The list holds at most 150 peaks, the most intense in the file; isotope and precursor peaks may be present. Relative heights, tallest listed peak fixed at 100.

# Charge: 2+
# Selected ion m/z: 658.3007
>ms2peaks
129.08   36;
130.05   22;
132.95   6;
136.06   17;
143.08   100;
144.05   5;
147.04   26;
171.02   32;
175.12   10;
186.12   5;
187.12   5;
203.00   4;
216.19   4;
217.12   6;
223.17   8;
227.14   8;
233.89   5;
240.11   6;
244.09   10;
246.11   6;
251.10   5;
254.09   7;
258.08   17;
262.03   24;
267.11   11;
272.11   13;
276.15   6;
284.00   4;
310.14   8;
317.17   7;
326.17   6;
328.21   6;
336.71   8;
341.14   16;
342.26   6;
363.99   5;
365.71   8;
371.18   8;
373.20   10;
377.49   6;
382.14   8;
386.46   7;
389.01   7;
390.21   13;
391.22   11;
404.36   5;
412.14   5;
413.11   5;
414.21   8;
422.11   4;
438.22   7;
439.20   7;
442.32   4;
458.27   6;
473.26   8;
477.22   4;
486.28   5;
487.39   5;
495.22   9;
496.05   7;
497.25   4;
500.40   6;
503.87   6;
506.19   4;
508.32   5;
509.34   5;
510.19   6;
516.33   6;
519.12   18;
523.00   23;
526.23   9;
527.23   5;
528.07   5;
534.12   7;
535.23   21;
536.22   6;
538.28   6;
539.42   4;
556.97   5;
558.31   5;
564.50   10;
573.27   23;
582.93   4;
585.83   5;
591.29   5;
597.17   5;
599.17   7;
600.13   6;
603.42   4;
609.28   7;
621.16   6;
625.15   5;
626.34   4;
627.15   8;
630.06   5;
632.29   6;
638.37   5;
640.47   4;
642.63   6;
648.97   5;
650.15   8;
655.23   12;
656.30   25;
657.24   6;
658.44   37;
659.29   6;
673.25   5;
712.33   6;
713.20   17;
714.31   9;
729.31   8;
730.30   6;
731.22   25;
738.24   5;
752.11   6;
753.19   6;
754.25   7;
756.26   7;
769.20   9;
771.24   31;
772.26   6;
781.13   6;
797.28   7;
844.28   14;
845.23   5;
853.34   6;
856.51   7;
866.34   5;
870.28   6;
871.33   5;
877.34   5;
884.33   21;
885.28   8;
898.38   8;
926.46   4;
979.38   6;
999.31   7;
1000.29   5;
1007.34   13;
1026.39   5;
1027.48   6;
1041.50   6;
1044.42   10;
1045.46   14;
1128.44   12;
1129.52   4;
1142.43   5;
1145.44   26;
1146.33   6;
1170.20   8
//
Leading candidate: GITC(cam)LDHENEK
Probability correct: 0.99
Precursor error: -0.4 ppm; Protein's organism: Homo sapiens
Peaks accounted for:
mz,ion
129.08,y1-H2O
143.08,a2
147.04,y1
171.02,b2
244.09,a3
254.09,b3-H2O
258.08,y2-H2O
272.11,b3
276.15,y2
390.21,y3
414.21,b4-H2O
519.12,y4
573.27,y9 2+
656.30,y5
657.24,y5 isotope
754.25,y6-NH3
771.24,y6
772.26,y6 isotope
797.28,b7
866.34,y7-H2O
884.33,y7
885.28,y7 isotope
898.38,a8
1026.39,y8-H2O
1044.42,y8
1128.44,y9-NH3
1129.52,y9-NH3 isotope
1145.44,y9
1146.33,y9 isotope

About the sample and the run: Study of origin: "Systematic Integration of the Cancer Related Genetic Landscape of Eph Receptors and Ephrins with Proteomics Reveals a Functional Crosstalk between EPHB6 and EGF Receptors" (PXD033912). Source species: Homo sapiens. Conditions of this sample: strain: HEK293 Flp-In T-REx; material: cells; extract: streptavidin pulldown (BioID). Instrument of acquisition: Orbitrap Fusion. The fragment scans are low resolution (about ±0.5 m/z).